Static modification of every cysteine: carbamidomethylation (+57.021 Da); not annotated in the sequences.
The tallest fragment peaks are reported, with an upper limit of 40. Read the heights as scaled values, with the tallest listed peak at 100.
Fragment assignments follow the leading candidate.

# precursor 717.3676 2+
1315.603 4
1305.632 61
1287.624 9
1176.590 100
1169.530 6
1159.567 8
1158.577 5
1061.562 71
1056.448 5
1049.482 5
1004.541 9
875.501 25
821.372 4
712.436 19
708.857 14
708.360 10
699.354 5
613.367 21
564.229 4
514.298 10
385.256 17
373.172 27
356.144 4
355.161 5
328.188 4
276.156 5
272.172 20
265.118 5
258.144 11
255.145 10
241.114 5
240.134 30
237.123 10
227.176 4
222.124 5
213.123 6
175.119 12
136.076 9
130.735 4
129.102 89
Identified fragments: 1176.59 is y10 | 1061.56 is y9 | 1305.63 is y11 | 240.13 is b2-H2O | 373.17 is b3 | 875.50 is y7 | 613.37 is y5 | 272.17 is y2 | 712.44 is y6 | 385.26 is y3 | 708.86 is parent-NH3^2+ | 175.12 is y1 | 258.14 is b2 | 255.15 is y2-NH3 | 708.36 is parent-H2O^2+ | 514.30 is y4 | 1004.54 is y8 | 136.08 is Y immonium | 1287.62 is y11-H2O | 1159.57 is y10-NH3 | 1158.58 is y10-H2O | 355.16 is b3-H2O | 1049.48 is b9 | 356.14 is b3-NH3 | 821.37 is b7 | 328.19 is internal-VVE
Hits: {"KEN(deam)GEYVVEIPR": "99%"}
Mods: deamidation on N3
Molecular formula: C63H100N16O22
Precursor error: +0.6 ppm
Explained intensity: 77%
Cleavages seen: 11 of 11
Residues the ladder does not order: none

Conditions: Conditions of this sample: organism: Metallosphaera javensis; material: whole cells; treatment: none (host monoculture). The peptides result from digestion with trypsin. Spectra were acquired by HCD fragmentation; the instrument was Orbitrap Exploris 480.